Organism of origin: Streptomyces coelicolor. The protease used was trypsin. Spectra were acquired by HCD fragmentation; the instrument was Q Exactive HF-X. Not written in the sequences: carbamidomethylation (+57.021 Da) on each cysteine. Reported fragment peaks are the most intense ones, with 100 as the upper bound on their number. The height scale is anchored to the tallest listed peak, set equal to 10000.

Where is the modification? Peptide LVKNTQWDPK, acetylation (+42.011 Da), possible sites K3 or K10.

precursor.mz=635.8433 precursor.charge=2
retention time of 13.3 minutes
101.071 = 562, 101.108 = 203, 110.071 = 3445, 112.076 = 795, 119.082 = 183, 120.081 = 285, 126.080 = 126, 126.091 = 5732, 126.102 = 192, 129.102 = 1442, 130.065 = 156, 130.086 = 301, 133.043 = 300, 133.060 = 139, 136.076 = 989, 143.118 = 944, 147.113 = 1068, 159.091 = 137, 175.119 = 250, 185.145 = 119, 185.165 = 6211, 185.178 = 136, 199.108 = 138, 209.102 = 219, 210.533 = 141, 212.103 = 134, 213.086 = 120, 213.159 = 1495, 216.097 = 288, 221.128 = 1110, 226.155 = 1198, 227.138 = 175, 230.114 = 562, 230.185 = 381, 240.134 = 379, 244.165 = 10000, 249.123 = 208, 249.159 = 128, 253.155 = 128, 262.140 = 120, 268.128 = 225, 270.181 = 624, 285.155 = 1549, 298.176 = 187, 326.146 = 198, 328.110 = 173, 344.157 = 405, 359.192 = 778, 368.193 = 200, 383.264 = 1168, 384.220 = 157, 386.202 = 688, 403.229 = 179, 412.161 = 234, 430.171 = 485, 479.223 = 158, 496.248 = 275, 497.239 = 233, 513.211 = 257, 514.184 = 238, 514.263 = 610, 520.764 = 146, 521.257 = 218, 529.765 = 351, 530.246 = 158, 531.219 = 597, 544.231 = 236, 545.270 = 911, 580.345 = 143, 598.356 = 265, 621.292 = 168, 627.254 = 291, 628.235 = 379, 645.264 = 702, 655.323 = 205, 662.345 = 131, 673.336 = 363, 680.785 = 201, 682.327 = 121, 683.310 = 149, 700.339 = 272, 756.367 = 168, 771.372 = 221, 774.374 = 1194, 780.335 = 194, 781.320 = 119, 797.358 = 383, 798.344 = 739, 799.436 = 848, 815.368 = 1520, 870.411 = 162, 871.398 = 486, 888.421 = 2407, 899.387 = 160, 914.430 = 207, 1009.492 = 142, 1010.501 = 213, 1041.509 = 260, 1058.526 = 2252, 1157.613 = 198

It is on K3, making the peptide LVK(ac)NTQWDPK. Evidence: y2 at 244.165, y6 at 774.374 and y7 at 888.421. Fits K3. Does not fit K10.

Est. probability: 99%
Peak labels: y1 147.113, y2 244.165, y3 359.192, y4 545.270, y5 673.336, y6 774.374, y7 888.421, y8 1058.526, y8²⁺ 529.765, b2 213.159, b3 383.264, b5 598.356, b8²⁺ 514.263, y1-H2O 129.102, y1-NH3 130.086, y2-H2O 226.155, y2-NH3 227.138, y5-H2O 655.323, y6-H2O 756.367, y7-H2O 870.411, y7-NH3 871.398, y8-H2O²⁺ 520.764, y8-NH3²⁺ 521.257, b5-H2O 580.345, b8-NH3 1010.501, a2 185.165, internal TQ-H2O 212.103, internal DP 213.086, internal NT 216.097, internal TQ 230.114, internal VK(ac) 270.181, internal K(ac)N 285.155, internal NTQ-H2O 326.146, internal NTQ 344.157, internal K(ac)NT-H2O 368.193, internal K(ac)NT 386.202, internal QWD 430.171, internal TQWD 531.219, immonium Q 101.071, immonium K 101.108, immonium K(ac)-NH3 126.091, immonium K(ac) 143.118, immonium W 159.091